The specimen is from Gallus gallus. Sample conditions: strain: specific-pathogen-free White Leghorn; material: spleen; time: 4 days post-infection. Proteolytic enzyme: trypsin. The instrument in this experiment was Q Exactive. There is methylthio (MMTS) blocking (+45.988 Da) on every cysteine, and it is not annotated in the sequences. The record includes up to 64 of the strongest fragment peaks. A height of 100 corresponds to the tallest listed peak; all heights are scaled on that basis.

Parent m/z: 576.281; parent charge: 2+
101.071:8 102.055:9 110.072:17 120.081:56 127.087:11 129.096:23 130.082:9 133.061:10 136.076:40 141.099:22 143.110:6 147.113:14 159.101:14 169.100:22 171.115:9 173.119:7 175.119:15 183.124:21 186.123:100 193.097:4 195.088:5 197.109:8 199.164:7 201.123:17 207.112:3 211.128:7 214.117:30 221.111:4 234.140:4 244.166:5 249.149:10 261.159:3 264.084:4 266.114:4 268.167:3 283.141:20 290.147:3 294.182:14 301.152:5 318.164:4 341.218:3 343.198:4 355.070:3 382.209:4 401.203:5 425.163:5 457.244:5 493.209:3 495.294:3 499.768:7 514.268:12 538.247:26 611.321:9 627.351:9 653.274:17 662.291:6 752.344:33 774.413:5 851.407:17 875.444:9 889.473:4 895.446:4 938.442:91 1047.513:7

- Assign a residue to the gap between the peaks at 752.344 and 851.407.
  With a residue mass of 99.068, valine (V) matches the gap of 99.063.

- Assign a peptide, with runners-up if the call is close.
  NVSVVDLTCR - 0.99

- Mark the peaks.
  m/z 175.119: y1
m/z 186.123: a2
m/z 214.117: b2
m/z 283.141: b3-H2O
m/z 301.152: b3
m/z 382.209: b4-H2O
m/z 401.203: internal-SVVD
m/z 425.163: y3
m/z 538.247: y4
m/z 653.274: y5
m/z 752.344: y6
m/z 851.407: y7
m/z 938.442: y8